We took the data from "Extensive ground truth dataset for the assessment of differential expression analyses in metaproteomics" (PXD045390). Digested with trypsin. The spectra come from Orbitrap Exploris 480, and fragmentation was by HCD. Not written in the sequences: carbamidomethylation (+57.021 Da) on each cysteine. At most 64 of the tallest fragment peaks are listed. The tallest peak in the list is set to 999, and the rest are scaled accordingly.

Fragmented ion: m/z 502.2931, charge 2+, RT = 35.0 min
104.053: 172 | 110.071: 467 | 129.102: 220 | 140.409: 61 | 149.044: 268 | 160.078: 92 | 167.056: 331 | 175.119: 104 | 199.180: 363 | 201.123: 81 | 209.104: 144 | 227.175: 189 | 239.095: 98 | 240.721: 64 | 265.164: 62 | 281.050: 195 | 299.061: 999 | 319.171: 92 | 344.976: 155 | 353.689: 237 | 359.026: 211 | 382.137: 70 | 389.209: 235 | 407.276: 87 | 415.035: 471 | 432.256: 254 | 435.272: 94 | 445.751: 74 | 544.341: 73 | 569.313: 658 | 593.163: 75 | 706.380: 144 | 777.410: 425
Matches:
* LIAHHLSGR: very strong, 99%
Elemental formula: C44H74N16O11
Theoretical neutral mass: 1002.5723 Da
Error: -0.6 ppm
Cleavages seen: 7 of 8
Precursor neutral mass: 1002.572 Da
Residues whose order the peaks leave open: S7-G8
Assigned peaks: 175.119 [y1], 319.171 [y3], 432.256 [y4], 569.313 [y5], 706.380 [y6], 353.689 [y6 2+], 777.410 [y7], 389.209 [y7 2+], 445.751 [y8 2+], 227.175 [b2], 435.272 [b4], 199.180 [a2], 407.276 [a4], 201.123 [int(LS)], 209.104 [int(AH)], 110.071 [Imm-H]